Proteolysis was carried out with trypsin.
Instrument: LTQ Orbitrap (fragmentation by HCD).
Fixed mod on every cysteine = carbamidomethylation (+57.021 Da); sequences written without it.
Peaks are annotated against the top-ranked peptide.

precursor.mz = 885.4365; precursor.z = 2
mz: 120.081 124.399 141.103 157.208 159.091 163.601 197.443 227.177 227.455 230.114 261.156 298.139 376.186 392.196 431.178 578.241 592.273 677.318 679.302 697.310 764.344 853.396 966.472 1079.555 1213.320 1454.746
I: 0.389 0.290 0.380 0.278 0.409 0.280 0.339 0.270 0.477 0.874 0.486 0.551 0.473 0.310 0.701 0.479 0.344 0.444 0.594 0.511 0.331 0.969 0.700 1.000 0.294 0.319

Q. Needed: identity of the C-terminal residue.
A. Lysine, i.e. K.

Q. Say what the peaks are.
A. 261.156 [y2]; 392.196 [y3]; 592.273 [y5]; 853.396 [y7]; 966.472 [y8]; 1079.555 [y9]; 1454.746 [y12]; 431.178 [b4]; 578.241 [b5]; 298.139 [b3-H2O]; 227.177 [internal-IL]; 376.186 [internal-IDF]; 120.081 [immonium F]

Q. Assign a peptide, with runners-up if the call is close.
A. DSIDFILLNFAEMNK (confident, 99%)

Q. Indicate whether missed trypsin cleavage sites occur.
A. No site was missed.

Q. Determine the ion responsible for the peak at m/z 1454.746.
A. That peak, m/z 1454.746, is y12: the last 12 residues (DFILLNFAEMNK), charge 1+.

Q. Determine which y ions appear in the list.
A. y2, y3, y5, y7, y8, y9 and y12.